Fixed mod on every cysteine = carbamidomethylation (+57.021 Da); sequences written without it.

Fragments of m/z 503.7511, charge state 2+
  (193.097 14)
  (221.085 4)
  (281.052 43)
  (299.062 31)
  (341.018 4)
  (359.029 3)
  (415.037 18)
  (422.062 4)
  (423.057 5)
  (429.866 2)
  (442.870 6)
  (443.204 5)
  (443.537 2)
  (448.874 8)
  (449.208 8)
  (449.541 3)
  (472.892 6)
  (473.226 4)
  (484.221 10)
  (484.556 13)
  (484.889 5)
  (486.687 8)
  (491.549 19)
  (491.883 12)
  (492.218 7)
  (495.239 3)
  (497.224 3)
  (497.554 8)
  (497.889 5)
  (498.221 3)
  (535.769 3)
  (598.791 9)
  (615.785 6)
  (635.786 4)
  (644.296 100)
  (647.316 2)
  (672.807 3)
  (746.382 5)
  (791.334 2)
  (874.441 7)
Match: KQFDQVQN, weak, 40%
Peak assignments:
874.441 b7
746.382 b6
495.239 parent-NH3^2
647.316 b5

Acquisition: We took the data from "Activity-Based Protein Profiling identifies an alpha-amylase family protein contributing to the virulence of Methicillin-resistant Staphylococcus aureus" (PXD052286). Organism of origin: Staphylococcus aureus. Enzyme: trypsin. Fragmentation: CID; instrument: LTQ Orbitrap.